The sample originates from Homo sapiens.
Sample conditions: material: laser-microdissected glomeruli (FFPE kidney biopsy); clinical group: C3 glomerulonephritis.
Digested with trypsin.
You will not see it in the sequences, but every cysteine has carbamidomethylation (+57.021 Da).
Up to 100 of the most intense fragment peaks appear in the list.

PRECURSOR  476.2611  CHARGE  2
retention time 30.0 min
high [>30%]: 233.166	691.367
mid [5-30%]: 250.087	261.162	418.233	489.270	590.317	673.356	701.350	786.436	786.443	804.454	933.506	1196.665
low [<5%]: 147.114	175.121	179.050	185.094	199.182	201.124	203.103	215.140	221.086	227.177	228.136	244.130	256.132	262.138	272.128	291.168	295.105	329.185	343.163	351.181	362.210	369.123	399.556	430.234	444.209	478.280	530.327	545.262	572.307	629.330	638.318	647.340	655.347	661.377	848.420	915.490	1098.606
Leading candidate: FLTTAK[Formyl]DK [probable, 90%]
Calculated mass: 950.5073 Da
Precursor error: +0.4 ppm
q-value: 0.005
From protein: Complement C3 (C3, P01024)
Location: 1210-1217
Protein's organism: Homo sapiens
Neutral mass: 950.508 Da
Ion assignments:
mz,ion
147.11,y1
262.14,y2
418.23,y3
489.27,y4
590.32,y5
691.37,y6
804.45,y7
261.16,b2
362.21,b3
244.13,y2-H2O
572.31,y5-H2O
786.44,y7-H2O
673.36,b6-NH3
233.17,a2
185.09,TT-H2O internal
203.10,TT internal
215.14,LT internal
228.14,AK[Formyl] internal
272.13,K[Formyl]D internal
329.19,TAK[Formyl] internal
343.16,AK[Formyl]D internal
430.23,TTAK[Formyl] internal
444.21,TAK[Formyl]D internal